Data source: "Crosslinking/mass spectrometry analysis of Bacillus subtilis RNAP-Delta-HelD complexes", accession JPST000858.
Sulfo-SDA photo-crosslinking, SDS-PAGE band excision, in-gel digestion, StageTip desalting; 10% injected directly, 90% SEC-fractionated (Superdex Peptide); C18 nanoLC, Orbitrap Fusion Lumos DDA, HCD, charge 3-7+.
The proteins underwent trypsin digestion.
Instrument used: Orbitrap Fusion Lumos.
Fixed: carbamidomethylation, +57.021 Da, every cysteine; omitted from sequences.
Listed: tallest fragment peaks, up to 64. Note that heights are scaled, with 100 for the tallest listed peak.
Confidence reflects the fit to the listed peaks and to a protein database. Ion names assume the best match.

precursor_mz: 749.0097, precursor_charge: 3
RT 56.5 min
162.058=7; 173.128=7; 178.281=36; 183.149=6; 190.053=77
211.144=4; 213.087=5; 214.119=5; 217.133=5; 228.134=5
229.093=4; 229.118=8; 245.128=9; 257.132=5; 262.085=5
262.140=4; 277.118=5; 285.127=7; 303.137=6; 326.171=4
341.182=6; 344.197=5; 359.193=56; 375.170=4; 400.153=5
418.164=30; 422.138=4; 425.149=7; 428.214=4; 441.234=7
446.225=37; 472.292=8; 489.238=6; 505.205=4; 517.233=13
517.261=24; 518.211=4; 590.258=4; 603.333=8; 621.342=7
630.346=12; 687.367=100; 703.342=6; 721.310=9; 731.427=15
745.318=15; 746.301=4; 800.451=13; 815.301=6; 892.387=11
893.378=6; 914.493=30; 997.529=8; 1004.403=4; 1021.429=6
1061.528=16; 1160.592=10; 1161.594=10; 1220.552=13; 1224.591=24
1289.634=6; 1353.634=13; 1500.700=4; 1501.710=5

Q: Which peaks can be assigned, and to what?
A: 262.140 -> y2, 359.193 -> y3, 446.225 -> y4, 517.261 -> y5, 630.346 -> y6, 687.367 -> y7, 800.451 -> y8, 914.493 -> y9, 1061.528 -> y10, 1224.591 -> y11, 1353.634 -> y12, 1500.700 -> y13, 190.053 -> b1, 303.137 -> b2, 418.164 -> b3, 517.233 -> b4, 745.318 -> b6, 892.387 -> b7, 1021.429 -> b8, 341.182 -> y3-H2O, 428.214 -> y4-H2O, 997.529 -> y10-CH4SO, 1160.592 -> y11-CH4SO, 1289.634 -> y12-CH4SO, 285.127 -> b2-H2O, 400.153 -> b3-H2O, 1004.403 -> b8-NH3, 162.058 -> a1, 489.238 -> a4, 213.087 -> internal PD, 214.119 -> internal VN, 228.134 -> internal NI, 229.093 -> internal NN, 229.118 -> internal LD, 262.085 -> internal M[Oxidation]N, 277.118 -> internal FE, 375.170 -> internal M[Oxidation]NI, 425.149 -> internal YM[Oxidation]N, 505.205 -> internal NNFE, 1161.594 -> y11-CH4SO M+1, 1501.710 -> y13 M+1

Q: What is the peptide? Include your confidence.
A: [Acetyl]-M[Oxidation]LDVNNFEYM[Oxidation]NIGLASPDK (confident)